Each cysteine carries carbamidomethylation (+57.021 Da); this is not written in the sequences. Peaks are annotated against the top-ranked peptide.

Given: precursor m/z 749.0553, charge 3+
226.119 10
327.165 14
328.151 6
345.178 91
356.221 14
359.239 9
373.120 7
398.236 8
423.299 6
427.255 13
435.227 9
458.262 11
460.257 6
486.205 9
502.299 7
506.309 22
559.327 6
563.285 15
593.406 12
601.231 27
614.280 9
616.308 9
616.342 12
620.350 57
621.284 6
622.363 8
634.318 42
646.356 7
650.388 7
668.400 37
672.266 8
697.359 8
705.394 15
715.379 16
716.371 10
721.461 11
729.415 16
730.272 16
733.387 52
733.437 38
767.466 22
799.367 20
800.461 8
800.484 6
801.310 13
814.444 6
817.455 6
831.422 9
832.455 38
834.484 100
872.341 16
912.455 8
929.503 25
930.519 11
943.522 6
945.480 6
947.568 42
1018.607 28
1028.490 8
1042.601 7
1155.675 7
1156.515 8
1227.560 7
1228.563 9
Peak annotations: none
Interpretation: no reliable match
Observed mass: 2244.144 Da

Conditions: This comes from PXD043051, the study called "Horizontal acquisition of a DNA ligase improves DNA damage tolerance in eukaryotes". Sample species: Adineta vaga. Sample details: material: whole animal soluble protein extract. Proteins were subjected to digestion with trypsin. The instrument used was timsTOF Pro.